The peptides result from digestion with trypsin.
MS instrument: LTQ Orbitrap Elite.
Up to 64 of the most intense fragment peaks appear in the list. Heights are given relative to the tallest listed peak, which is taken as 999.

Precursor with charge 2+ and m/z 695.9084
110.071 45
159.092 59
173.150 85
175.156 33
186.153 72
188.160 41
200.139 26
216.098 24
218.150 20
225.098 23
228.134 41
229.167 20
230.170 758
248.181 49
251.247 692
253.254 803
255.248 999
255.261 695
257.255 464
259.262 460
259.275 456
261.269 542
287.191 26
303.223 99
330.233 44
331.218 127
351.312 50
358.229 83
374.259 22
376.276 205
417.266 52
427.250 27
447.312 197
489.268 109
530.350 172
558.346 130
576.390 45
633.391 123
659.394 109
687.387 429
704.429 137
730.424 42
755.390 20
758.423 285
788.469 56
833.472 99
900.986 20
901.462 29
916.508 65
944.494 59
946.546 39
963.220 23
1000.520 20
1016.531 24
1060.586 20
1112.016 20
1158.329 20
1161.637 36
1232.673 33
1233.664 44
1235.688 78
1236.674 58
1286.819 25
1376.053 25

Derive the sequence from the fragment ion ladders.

In neutral form, the 2+ precursor at m/z 695.9084 has a mass of 1389.802 Da.

The y series is read from the C-terminus and starts from water plus a proton (19.018):
y1 376.276: +357.258 = K(+229.16)
y2 447.312: +71.036 = A
y3 633.391: +186.079 = W
y4 704.429: +71.038 = A
y5 833.472: +129.043 = E
y6 946.546: +113.074 = L/I
End of the y ladder to MH+: 444.26 = a gap that may be N + T, or Q + S, after taking off the terminal +229.16 (this step gives no order)

The b ladder begins at 1.007 (a proton) and is read from the N-terminus:
b1 331.218: +330.211 = T with the terminal +229.16
b3 558.346: +227.128 = a gap that may be A + R, or L/I + N, or Q + V (this step gives no order)
b4 687.387: +129.041 = E
b5 758.423: +71.036 = A
Gap between the last b ion and the whole peptide (MH+, less water): 614.38 = a gap, not read here

Joining the ladders at b 331.218 and y 946.546: 114.05 = N

The spectrum is assigned to [TMT6plex]-TNLEAWAK[TMT6plex], calculated mass 1389.802 Da. The ladders do not distinguish L from I.

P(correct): 99%
Fragment matches:
mz,ion
376.276,y1
447.312,y2
633.391,y3
704.429,y4
833.472,y5
946.546,y6
331.218,b1
558.346,b3
687.387,b4
758.423,b5
427.250,b2-H2O
303.223,a1
417.266,a2
530.350,a3
659.394,a4
730.424,a5
159.092,immonium W
230.170,intact tag